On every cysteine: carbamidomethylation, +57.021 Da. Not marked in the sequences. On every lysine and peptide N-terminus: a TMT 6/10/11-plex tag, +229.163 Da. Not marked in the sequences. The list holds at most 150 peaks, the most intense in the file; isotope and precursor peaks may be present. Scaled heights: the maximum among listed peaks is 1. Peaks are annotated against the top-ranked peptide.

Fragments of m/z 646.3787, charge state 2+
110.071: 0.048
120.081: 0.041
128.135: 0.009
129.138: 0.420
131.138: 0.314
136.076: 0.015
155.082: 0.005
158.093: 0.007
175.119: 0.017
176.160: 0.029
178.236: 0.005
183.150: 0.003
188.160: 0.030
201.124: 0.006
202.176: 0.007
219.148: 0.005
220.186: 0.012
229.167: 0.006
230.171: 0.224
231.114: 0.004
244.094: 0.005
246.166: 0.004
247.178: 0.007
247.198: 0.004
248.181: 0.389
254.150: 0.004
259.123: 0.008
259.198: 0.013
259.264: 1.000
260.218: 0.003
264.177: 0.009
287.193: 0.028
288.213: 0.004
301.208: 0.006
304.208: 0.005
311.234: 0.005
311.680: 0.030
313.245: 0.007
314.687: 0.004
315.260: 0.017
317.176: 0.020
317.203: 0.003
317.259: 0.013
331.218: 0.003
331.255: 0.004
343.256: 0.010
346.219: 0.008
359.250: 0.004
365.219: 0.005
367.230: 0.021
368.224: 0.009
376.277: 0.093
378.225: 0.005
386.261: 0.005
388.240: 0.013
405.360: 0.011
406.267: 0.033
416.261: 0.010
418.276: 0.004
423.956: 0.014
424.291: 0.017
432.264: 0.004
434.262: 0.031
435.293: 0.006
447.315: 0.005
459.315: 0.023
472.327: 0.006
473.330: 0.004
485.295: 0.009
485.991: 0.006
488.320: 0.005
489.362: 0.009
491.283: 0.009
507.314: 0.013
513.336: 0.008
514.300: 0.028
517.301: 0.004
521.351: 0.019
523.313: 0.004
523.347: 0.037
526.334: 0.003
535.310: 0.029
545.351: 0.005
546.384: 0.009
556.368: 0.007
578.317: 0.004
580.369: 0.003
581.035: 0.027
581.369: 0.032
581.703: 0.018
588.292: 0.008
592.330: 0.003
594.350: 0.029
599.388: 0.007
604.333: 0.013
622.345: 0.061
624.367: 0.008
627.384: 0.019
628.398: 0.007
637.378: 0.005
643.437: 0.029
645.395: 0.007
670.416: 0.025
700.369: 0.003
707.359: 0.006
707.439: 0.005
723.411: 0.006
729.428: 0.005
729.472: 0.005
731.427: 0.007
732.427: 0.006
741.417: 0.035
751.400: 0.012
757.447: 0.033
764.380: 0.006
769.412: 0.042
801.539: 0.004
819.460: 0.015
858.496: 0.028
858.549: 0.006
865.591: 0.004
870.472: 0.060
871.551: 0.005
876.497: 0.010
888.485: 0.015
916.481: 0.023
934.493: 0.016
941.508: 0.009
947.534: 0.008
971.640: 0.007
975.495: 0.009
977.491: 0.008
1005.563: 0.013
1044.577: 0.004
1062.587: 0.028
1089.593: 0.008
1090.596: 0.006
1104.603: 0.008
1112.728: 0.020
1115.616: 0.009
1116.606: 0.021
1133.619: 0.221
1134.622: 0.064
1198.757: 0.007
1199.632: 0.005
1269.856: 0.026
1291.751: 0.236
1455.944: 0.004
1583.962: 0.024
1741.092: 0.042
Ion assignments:
mz,ion
120.081,Imm-F
128.135,reporter ion
129.138,reporter ion
131.138,reporter ion
230.171,tag ion
259.198,a_1
287.193,b_1
359.250,y_1-NH3
376.277,y_1
406.267,a_2
434.262,b_2
507.314,a_3
517.301,b_3-H2O
523.347,y_2
535.310,b_3
594.350,a_4
604.333,b_4-H2O
622.345,b_4
637.378,parent-H2O++
670.416,y_3
741.417,a_5
751.400,b_5-H2O
757.447,y_4
769.412,b_5
858.496,y_5
888.485,a_6
916.481,b_6
1005.563,y_6
1291.751,parent
Match: GFTSFFK [confident, 99%]
Modifications: only the fixed ones | Molecular formula: C58[13C]8H96N10[15N]2O14 | Explained intensity: 39% | Bond coverage: 6 of 6 | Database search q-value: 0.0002 | Source protein: Uncharacterized protein YppG (yppG, P50835) | Protein's organism: Bacillus subtilis

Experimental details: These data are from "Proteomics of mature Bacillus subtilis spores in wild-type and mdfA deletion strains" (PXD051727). The sample was obtained from Bacillus subtilis PY79. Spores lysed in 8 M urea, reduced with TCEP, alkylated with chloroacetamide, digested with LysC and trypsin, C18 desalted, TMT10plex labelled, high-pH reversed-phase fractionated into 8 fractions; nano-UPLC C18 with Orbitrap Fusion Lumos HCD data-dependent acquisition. Sample conditions: strain: PY79; material: mature spores; extract: high pH reversed-phase peptide fraction; fraction: 8. Digestion of the proteins employed trypsin.